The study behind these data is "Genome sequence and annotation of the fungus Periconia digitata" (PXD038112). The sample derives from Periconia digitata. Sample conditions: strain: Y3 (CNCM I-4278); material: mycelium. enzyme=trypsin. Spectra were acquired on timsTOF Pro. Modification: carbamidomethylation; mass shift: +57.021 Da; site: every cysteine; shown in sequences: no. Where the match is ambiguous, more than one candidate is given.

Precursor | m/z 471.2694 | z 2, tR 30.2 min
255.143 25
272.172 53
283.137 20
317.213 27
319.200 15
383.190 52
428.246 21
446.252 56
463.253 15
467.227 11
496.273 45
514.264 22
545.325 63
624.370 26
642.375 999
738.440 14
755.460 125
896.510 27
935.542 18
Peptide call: WLPVEGLK - 0.99
PTMs: none | Taxon: Periconia digitata | Neutral mass: 940.524 Da | Order taken from the database: G6-K8
Fragment ions:
255.143 25 ?
272.172 53 a2
283.137 20 ?
317.213 27 y3
319.200 15 ?
383.190 52 internal PVEG
428.246 21 y4-H2O
446.252 56 y4
463.253 15 ?
467.227 11 ?
496.273 45 internal PVEGL
514.264 22 ?
545.325 63 y5
624.370 26 y6-H2O
642.375 999 y6
738.440 14 y7-NH3
755.460 125 y7
896.510 27 ?
935.542 18 ?